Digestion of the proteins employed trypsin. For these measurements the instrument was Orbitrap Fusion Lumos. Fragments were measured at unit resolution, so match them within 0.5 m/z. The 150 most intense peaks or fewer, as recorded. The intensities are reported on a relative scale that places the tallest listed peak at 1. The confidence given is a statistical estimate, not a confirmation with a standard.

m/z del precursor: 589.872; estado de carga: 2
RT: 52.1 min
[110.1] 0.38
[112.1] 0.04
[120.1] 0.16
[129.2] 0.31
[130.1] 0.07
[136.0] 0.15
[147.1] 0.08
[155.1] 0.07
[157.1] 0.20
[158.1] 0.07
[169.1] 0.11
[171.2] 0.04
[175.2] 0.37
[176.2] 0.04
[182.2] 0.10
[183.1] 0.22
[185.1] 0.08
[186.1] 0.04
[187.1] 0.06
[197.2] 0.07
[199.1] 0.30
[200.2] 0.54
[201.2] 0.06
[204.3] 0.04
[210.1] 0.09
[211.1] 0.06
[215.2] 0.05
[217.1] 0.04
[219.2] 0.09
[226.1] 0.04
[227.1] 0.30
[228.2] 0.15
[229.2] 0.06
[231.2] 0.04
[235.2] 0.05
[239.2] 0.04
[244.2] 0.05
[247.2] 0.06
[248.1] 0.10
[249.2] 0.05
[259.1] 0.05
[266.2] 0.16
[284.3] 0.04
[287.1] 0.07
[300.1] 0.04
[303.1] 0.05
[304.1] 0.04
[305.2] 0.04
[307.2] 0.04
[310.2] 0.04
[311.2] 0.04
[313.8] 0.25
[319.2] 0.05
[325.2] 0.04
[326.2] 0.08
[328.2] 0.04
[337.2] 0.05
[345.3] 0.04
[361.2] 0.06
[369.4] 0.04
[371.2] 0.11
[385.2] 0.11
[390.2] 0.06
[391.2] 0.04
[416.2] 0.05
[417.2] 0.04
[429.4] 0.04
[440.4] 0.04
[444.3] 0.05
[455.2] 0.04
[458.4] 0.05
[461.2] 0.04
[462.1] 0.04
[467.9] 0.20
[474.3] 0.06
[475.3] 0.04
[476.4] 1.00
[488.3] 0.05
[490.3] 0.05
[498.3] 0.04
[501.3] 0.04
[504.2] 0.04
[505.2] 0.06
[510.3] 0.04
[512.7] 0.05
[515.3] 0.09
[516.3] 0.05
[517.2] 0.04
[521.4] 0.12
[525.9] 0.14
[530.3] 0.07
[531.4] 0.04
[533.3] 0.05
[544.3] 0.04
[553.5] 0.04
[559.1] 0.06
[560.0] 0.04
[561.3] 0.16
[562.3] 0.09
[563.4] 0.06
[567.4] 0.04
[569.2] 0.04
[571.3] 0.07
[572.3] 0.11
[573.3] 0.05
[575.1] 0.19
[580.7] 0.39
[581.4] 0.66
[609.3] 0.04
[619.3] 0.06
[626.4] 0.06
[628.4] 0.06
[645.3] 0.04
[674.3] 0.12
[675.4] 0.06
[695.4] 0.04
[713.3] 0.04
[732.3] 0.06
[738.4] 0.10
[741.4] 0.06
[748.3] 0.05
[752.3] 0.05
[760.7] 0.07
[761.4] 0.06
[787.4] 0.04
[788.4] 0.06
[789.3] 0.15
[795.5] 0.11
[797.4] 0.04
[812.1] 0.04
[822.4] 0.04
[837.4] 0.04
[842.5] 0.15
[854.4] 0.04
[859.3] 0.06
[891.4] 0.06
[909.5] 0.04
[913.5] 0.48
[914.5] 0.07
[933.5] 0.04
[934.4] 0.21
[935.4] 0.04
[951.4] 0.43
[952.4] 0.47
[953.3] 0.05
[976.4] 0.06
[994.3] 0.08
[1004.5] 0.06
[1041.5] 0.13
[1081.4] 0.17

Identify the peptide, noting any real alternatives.
HKATLLGLGLR (99%)

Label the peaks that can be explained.
mz,ion
157.1,y1-H2O
175.2,y1
248.1,b2-H2O
266.2,b2
319.2,b3-H2O
337.2,b3
345.3,y3
371.2,y7²⁺
458.4,y4
515.3,y5
521.4,y10²⁺
533.3,b5-H2O
580.7,parent-H2O²⁺
628.4,y6
741.4,y7
842.5,y8
891.4,b9
913.5,y9
914.5,y9 13C
1004.5,b10
1041.5,y10

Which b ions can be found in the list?
b2, b3, b9 and b10.

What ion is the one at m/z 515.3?
The ion at m/z 515.3 is y5, corresponding to the last 5 residues (GLGLR), charge 1+.

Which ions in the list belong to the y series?
y1, y3, y4, y5, y6, y7, y8, y9 and y10.

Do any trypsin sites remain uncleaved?
After K2; 1 in total.